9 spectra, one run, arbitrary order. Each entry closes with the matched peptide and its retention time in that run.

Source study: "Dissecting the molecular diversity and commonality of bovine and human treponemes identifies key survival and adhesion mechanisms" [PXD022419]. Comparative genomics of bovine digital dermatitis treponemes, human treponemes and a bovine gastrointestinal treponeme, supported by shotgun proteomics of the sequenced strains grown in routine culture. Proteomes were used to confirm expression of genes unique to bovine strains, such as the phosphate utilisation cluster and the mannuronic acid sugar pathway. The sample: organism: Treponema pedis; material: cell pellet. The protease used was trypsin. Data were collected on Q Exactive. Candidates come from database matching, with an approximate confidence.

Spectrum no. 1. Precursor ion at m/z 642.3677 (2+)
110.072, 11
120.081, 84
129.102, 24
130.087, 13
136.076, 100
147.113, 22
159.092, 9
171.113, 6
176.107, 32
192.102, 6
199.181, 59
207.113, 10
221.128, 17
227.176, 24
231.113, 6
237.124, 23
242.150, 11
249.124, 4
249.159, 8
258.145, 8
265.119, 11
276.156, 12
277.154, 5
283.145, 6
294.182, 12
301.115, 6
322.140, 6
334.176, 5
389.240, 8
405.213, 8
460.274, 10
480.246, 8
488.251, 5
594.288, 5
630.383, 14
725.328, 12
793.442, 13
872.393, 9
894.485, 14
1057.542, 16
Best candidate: ILYTYGLALEK [99%]
Matched peaks: {"y1": 147.113, "y2": 276.156, "y3": 389.240, "y4": 460.274, "y6": 630.383, "y7": 793.442, "y8": 894.485, "y9": 1057.542, "b2": 227.176, "y1-H2O": 129.102, "y1-NH3": 130.087, "y2-H2O": 258.145, "a2": 199.181, "int(GL)": 171.113, "int(YT-CO)": 237.124, "int(GLA)": 242.150, "int(LY-CO)": 249.159, "int(YT)": 265.119, "int(LY)": 277.154, "int(TYG)": 322.140, "int(YGL)": 334.176, "int(YGLA)": 405.213, "Y immonium": 136.076}
Likely also present: FTYFMNGEFK [z=2] - b2 249.124, y2 294.182, y4 480.246, y5 594.288, y6 725.328, y7 872.393
RT (min): 51.3

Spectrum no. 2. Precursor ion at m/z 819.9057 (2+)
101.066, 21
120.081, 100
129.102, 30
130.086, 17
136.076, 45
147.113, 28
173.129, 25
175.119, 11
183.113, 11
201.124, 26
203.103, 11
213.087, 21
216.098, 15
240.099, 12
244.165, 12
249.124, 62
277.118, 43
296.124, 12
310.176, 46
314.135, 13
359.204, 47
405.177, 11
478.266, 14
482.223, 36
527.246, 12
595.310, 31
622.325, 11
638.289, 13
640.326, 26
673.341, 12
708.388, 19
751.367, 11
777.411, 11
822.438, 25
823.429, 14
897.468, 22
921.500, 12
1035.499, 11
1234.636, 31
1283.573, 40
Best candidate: FEQPDTVNLIGDYK [99%]
Matched peaks: {"y1": 147.113, "y2": 310.176, "y4": 482.223, "y5": 595.310, "y6": 708.388, "y7": 822.438, "y8": 921.500, "y11": 1234.636, "b2": 277.118, "b3": 405.177, "y1-H2O": 129.102, "y1-NH3": 130.086, "y12-NH3++": 673.341, "a2": 249.124, "int(TV-CO)": 173.129, "int(TV-H2O)": 183.113, "int(TV)": 201.124, "int(PD)": 213.087, "int(PDT-H2O)": 296.124, "int(PDT)": 314.135, "int(PDTVN)": 527.246, "int(PDTVNL)": 640.326, "F immonium": 120.081, "Y immonium": 136.076}
RT (min): 50.7

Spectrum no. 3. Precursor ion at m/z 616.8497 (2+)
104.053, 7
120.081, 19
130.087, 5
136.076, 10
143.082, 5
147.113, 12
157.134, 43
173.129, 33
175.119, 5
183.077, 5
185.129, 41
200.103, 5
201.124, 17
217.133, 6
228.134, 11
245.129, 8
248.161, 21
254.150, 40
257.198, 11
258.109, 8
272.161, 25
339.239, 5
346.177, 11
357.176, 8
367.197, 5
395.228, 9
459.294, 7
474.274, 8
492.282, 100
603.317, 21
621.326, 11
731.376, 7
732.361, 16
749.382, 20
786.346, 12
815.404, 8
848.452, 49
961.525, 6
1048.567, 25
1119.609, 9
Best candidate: IASIVQEPFTK [99%]
Matched peaks: {"y1": 147.113, "y2": 248.161, "y3": 395.228, "y4": 492.282, "y5": 621.326, "y6": 749.382, "y7": 848.452, "y9": 1048.567, "y10": 1119.609, "b2": 185.129, "b3": 272.161, "y1-NH3": 130.087, "y4-H2O": 474.274, "y5-H2O": 603.317, "y6-H2O": 731.376, "y6-NH3": 732.361, "b3-H2O": 254.150, "a2": 157.134, "int(SI-CO)": 173.129, "int(SI)": 201.124, "int(PF-CO)": 217.133, "int(VQ)": 228.134, "int(PF)": 245.129, "int(QE)": 258.109, "int(PFT)": 346.177, "int(VQE)": 357.176, "F immonium": 120.081}
RT (min): 43.2

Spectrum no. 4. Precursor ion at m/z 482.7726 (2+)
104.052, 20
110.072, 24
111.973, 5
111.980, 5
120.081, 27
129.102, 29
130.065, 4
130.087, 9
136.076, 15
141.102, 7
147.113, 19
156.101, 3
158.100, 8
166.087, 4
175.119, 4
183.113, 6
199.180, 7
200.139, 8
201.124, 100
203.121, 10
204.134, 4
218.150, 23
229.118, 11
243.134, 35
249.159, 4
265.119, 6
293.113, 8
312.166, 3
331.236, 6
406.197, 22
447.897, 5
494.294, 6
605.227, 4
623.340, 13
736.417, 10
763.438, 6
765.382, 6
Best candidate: DLIEYIAK [99%]
Matched peaks: {"y1": 147.113, "y2": 218.150, "y3": 331.236, "y4": 494.294, "y5": 623.340, "y6": 736.417, "b2": 229.118, "y1-H2O": 129.102, "y1-NH3": 130.087, "y2-H2O": 200.139, "a2": 201.124, "int(IE)": 243.134, "int(EY-CO)": 265.119, "int(EY)": 293.113, "int(IEY)": 406.197, "Y immonium": 136.076}
RT (min): 52.0

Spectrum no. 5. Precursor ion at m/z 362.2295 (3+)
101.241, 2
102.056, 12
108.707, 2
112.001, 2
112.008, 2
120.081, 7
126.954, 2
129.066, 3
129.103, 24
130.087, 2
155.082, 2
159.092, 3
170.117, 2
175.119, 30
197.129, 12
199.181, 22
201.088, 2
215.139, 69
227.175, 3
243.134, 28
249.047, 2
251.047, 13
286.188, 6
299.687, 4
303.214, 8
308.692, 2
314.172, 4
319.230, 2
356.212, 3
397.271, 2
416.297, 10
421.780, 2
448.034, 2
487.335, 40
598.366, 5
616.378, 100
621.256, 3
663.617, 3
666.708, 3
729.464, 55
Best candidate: IELIEALKR [99%]
Matched peaks: {"y1": 175.119, "y2": 303.214, "y3": 416.297, "y4": 487.335, "y5": 616.378, "y5++": 308.692, "y6": 729.464, "y7++": 421.780, "b2": 243.134, "y2-NH3": 286.188, "y5-H2O": 598.366, "y5-H2O++": 299.687, "a2": 215.139, "int(LI-CO)": 199.181, "int(EA)": 201.088, "int(LI)": 227.175, "int(IEA)": 314.172, "E immonium": 102.056}
RT (min): 41.4

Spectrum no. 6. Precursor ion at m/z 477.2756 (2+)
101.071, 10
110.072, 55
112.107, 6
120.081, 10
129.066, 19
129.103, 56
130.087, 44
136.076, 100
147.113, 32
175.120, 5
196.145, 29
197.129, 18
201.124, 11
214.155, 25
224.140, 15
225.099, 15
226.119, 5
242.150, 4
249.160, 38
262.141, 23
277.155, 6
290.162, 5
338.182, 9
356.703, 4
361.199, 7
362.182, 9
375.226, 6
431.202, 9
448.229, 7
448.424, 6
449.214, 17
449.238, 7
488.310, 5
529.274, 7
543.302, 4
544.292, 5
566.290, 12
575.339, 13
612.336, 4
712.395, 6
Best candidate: QIHSILDK [99%]
Matched peaks: {"y1": 147.113, "y2": 262.141, "y3": 375.226, "y4": 488.310, "y5": 575.339, "y6": 712.395, "y6++": 356.703, "b2": 242.150, "b5++": 290.162, "y1-H2O": 129.103, "y1-NH3": 130.087, "b2-H2O": 224.140, "b3-H2O": 361.199, "b3-NH3": 362.182, "b4-H2O": 448.229, "b4-NH3": 449.214, "a1": 101.071, "a2": 214.155, "int(SI)": 201.124, "int(HS)": 225.099, "int(IHS)": 338.182, "H immonium": 110.072}
RT (min): 28.2

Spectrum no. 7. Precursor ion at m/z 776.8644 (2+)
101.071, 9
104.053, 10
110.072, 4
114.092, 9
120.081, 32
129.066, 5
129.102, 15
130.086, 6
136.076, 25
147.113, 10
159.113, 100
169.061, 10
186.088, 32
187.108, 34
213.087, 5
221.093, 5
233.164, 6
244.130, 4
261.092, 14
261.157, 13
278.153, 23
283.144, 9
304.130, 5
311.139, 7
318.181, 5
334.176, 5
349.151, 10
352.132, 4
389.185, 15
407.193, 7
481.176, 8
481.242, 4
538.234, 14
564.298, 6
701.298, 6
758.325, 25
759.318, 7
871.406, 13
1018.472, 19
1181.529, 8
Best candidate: SVGQYFIGYMEMK [99%]
Matched peaks: {"y1": 147.113, "y2": 278.153, "y3": 407.193, "y4": 538.234, "y5": 701.298, "y6": 758.325, "y7": 871.406, "y8": 1018.472, "y9": 1181.529, "b2": 187.108, "b3": 244.130, "y1-H2O": 129.102, "y1-NH3": 130.086, "y3-H2O": 389.185, "a2": 159.113, "int(GQ)": 186.088, "int(GY)": 221.093, "int(ME)": 261.092, "int(YF-CO)": 283.144, "int(YF)": 311.139, "int(FIG)": 318.181, "int(IGY)": 334.176, "int(GQY)": 349.151, "int(GYM)": 352.132, "int(GYME)": 481.176, "int(YFIG)": 481.242, "Q immonium": 101.071, "M immonium": 104.053, "F immonium": 120.081, "Y immonium": 136.076}
RT (min): 60.2

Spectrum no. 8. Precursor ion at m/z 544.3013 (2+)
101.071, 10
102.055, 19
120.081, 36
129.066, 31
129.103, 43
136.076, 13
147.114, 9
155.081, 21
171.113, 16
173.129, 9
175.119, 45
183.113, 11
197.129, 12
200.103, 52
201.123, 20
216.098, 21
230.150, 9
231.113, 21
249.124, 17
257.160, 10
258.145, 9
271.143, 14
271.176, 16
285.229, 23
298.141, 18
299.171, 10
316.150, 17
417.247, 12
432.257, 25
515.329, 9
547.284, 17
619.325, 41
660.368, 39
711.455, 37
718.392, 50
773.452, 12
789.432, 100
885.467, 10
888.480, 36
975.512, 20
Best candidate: AGAVAVMALER [99%]
Matched peaks: {"y1": 175.119, "y3": 417.247, "y5": 619.325, "y6": 718.392, "y7": 789.432, "b2": 129.066, "b3": 200.103, "b4": 299.171, "a2": 101.071, "a4": 271.176, "int(AV)": 171.113, "E immonium": 102.055}
Likely also present: LSDIIDSAVR [z=2] - b2 201.123, b3 316.150, y4 432.257, y5 547.284, y6 660.368, y7 773.452, y8 888.480, y9 975.512
RT (min): 41.3

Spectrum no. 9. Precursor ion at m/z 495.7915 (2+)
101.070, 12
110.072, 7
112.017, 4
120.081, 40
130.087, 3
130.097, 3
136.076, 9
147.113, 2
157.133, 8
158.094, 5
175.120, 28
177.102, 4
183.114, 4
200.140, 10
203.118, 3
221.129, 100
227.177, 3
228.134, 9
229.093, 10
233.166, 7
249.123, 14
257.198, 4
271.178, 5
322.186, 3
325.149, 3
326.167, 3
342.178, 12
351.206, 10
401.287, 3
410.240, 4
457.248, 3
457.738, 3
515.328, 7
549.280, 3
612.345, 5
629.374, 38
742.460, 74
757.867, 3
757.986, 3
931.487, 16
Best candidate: TFINNIIR [99%]
Matched peaks: {"y1": 175.120, "y3": 401.287, "y4": 515.328, "y5": 629.374, "y6": 742.460, "b2": 249.123, "y1-NH3": 158.094, "y2-NH3": 271.178, "y5-NH3": 612.345, "a2": 221.129, "int(IN-CO)": 200.140, "int(II)": 227.177, "int(IN)": 228.134, "int(NN)": 229.093, "int(INN)": 342.178, "F immonium": 120.081}
RT (min): 46.3